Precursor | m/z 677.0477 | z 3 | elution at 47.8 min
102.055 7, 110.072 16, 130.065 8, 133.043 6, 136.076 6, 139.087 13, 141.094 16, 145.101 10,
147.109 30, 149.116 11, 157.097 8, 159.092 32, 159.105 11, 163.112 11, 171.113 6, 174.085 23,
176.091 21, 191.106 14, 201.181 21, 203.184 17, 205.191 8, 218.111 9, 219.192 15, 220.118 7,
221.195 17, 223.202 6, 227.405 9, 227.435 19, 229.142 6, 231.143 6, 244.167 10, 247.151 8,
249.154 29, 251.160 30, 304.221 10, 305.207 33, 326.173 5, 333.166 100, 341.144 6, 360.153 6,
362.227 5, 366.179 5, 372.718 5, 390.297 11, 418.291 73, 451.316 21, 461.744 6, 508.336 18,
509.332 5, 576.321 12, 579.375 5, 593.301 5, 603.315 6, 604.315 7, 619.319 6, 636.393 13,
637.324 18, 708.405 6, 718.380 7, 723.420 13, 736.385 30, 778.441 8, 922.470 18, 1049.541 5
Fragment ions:
159.092 → W immonium
362.227 → b1
451.316 → y1
508.336 → y2
579.375 → y3
619.319 → b3-H2O
636.393 → y4
637.324 → b3
718.380 → b4-H2O
723.420 → y5
736.385 → b4
922.470 → b5
Rank 1: [+304.2054]-GC[+71.0371]TVWLTGLSGAGK[+304.2054]
Conf.: moderate, 75%
Other candidates: another sequence or form - very weak, 25%
Observed mass: 2028.121 Da

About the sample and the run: Taxon: Capra hircus. The protease used was trypsin. Measured on Q Exactive HF.